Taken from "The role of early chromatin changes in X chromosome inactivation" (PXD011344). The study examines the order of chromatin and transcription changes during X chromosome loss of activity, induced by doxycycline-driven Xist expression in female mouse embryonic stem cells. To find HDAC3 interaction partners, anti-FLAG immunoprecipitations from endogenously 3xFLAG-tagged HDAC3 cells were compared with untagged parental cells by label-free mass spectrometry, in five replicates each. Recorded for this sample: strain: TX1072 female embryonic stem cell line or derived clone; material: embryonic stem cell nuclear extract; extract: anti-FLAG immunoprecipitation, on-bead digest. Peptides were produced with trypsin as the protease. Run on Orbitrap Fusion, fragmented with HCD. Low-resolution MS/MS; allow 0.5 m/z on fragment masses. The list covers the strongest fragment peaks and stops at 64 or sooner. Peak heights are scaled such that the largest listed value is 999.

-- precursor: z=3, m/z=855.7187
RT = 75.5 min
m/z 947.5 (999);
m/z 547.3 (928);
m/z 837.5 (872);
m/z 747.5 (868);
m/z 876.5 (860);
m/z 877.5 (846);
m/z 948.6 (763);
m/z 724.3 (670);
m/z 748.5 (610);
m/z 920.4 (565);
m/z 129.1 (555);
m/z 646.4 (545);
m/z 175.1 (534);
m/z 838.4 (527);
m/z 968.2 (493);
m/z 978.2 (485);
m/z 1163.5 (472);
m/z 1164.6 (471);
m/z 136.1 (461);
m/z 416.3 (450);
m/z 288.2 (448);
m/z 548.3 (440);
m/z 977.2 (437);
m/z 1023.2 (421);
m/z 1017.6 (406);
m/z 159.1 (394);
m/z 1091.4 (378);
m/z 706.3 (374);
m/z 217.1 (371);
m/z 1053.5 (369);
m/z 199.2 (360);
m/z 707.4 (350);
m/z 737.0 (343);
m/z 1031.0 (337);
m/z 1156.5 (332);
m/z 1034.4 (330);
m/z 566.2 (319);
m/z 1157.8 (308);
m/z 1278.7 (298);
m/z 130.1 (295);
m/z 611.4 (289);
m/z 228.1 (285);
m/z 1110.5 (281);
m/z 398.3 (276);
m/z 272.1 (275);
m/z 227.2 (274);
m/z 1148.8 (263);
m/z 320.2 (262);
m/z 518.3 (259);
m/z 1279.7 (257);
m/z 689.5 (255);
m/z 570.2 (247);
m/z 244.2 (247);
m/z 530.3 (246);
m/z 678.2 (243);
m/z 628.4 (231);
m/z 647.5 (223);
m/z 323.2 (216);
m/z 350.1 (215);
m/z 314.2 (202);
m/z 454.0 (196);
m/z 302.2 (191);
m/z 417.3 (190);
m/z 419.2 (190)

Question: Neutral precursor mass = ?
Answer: Result 2564.134 Da; calc: (m/z − 1.00728) × 3.

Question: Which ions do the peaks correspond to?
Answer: 175.1 (y1); 288.2 (y2); 416.3 (y3); 547.3 (y4); 646.4 (y5); 747.5 (y6); 876.5 (y7); 947.5 (y8); 1163.5 (y10); 1278.7 (y11); 978.2 (y17++); 323.2 (b3); 611.4 (b6); 724.3 (b7); 837.5 (b8); 419.2 (b8++); 1053.5 (b10); 1156.5 (b11); 398.3 (y3-H2O); 628.4 (y5-H2O); 706.3 (b7-H2O); 548.3 (y4 M+1); 647.5 (y5 M+1); 838.4 (b8 M+1); 948.6 (y8 M+1); 1279.7 (y11 M+1)

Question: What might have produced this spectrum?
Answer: NAHSNSLISECMDSEAETVMQLR
Conf.: near certain

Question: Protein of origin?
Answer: Neuron navigator 2 (Nav2, V9GXT3), residues 1769 to 1791.

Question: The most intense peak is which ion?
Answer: The peak at m/z 947.5 is assigned to y8, which represents the last 8 residues (AETVMQLR), charge 1+.

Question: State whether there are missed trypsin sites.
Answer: Count: 0.